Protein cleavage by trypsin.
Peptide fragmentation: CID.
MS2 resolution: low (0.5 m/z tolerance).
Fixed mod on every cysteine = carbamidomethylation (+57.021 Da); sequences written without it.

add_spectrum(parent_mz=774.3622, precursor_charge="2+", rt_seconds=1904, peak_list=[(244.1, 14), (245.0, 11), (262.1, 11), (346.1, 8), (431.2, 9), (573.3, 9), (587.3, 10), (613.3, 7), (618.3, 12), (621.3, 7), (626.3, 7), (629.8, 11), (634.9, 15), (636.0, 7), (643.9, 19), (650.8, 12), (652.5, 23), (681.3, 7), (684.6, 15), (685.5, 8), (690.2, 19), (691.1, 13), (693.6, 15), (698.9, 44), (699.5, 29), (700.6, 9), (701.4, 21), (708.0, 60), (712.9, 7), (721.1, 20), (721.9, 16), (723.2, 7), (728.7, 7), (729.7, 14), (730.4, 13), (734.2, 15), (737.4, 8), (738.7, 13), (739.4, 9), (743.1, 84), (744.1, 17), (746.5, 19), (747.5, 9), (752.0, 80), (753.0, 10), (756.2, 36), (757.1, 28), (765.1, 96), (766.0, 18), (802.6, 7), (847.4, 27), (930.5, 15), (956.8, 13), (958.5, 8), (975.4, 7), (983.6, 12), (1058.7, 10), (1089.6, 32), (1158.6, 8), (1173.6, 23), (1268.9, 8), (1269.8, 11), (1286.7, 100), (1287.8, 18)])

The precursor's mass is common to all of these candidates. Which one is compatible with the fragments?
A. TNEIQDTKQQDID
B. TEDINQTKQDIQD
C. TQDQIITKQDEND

Chosen: B (TEDINQTKQDIQD).

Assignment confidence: 0.99
Fragment matches:
| m/z | ion |
|---|---|
| 262.1 | y2 |
| 618.3 | y5 |
| 746.5 | y6 |
| 847.4 | y7 |
| 975.4 | y8 |
| 1089.6 | y9 |
| 346.1 | b3 |
| 573.3 | b5 |
| 701.4 | b6 |
| 802.6 | b7 |
| 930.5 | b8 |
| 1058.7 | b9 |
| 1173.6 | b10 |
| 587.3 | b10++ |
| 1286.7 | b11 |
| 643.9 | b11++ |
| 708.0 | b12++ |
| 244.1 | y2-H2O |
| 958.5 | y8-NH3 |
| 431.2 | a4 |
| 765.1 | precursor-H2O++ |
| 747.5 | y6 13C |
| 1287.8 | b11 13C |